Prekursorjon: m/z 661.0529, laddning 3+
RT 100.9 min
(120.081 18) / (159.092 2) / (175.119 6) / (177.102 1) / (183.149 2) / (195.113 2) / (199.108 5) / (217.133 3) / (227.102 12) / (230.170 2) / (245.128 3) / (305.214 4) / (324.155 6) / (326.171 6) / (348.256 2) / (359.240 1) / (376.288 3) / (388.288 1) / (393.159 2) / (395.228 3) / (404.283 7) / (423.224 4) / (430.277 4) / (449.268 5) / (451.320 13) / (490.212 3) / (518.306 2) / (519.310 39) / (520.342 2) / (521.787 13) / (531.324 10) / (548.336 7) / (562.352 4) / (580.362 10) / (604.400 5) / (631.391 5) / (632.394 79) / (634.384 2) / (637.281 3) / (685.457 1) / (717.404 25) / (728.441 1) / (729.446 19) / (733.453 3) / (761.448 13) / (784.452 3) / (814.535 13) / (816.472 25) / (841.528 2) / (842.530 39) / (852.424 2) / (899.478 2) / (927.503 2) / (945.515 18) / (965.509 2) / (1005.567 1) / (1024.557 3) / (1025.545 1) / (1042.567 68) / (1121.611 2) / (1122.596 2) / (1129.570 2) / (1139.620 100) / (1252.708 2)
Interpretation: (tmtpro)-VDLPLPPEVWTAALR - 0.99
Elemental formula: C87[13C]7H150N20[15N]2O24
Monoisotopic mass: 1980.1369 Da
Share of listed intensity explained: 81%
Bonds covered: 13 of 14
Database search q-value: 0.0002
Neutral mass: 1980.137 Da
Residues the ladder does not order: A13-L14
Ion assignments:
m/z 175.12: y1
m/z 359.24: y3
m/z 430.28: y4
m/z 531.32: y5
m/z 717.40: y6
m/z 816.47: y7
m/z 945.52: y8
m/z 1042.57: y9
m/z 521.79: y9^2
m/z 1139.62: y10
m/z 1252.71: y11
m/z 404.28: b1
m/z 519.31: b2
m/z 632.39: b3
m/z 729.45: b4
m/z 842.53: b5
m/z 927.50: y8-H2O
m/z 1024.56: y9-H2O
m/z 1025.55: y9-NH3
m/z 1121.61: y10-H2O
m/z 1122.60: y10-NH3
m/z 376.29: a1
m/z 604.40: a3
m/z 814.54: a5
m/z 195.11: internal PP
m/z 199.11: internal PE-CO
m/z 227.10: internal PE
m/z 324.16: internal PPE
m/z 326.17: internal DLP
m/z 423.22: internal PPEV
m/z 159.09: immonium W
m/z 305.21: whole tag

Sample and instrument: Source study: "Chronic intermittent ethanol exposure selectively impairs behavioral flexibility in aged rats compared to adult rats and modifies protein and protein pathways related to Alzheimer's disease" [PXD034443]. In terms of species, the sample is from Rattus norvegicus. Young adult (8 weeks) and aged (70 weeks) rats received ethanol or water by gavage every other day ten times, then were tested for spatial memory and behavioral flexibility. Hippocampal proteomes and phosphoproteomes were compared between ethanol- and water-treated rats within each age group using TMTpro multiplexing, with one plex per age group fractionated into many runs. The protease used was trypsin. Data acquired on Q Exactive HF.